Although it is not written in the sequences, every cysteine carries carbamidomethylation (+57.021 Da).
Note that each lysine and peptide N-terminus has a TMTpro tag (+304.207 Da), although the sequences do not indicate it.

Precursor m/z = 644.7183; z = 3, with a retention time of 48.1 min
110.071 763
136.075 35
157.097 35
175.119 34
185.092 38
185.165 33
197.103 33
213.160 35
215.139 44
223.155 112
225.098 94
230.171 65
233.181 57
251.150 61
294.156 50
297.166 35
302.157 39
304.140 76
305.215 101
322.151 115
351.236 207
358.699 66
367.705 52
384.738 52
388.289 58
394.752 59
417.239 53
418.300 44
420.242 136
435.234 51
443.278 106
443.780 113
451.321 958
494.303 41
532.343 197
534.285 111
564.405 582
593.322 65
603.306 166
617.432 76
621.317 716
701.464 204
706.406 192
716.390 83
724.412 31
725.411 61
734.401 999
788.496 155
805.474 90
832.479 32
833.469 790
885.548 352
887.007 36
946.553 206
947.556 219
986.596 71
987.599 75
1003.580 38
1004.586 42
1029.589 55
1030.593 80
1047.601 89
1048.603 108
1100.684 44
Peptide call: DNSLVLTPSHIK
How sure: very strong, 99%
Formula: C74[13C]14H148N18[15N]4O25 | Explained intensity: 87% | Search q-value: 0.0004 | From protein: Cyclin-dependent kinase 7 (CDK7, P50613) | Location: 104-115 | Organism: Homo sapiens | Precursor neutral mass: 1931.133 Da
Peak identities: 110.071 [immonium H]; 157.097 [int PS-CO]; 185.092 [int PS]; 185.165 [int LV-CO]; 197.103 [int SH-CO]; 213.160 [int LV]; 215.139 [int LT]; 223.155 [int HI-CO]; 225.098 [int SH]; 251.150 [int HI]; 304.140 [int PSH-H2O]; 305.215 [tag ion]; 322.151 [int PSH]; 351.236 [y3++]; 394.752 [y4++]; 420.242 [b1]; 435.234 [int PSHI]; 443.278 [y5++]; 443.780 [y5++ 13C]; 451.321 [y1]; 534.285 [b2]; 564.405 [y2]; 593.322 [a3]; 603.306 [b3-H2O]; 621.317 [b3]; 701.464 [y3]; 706.406 [a4]; 716.390 [b4-H2O]; 734.401 [b4]; 788.496 [y4]; 805.474 [a5]; 833.469 [b5]; 885.548 [y5]; 946.553 [b6]; 947.556 [b6 13C]; 986.596 [y6]; 987.599 [y6 13C]; 1029.589 [b7-H2O]; 1047.601 [b7]; 1048.603 [b7 13C]

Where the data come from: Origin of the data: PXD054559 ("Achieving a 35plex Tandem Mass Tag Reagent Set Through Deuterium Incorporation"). The biological material was derived from Homo sapiens. Conditions of this sample: material: cells. The enzyme used for digestion was trypsin. Precursor fragmentation: HCD.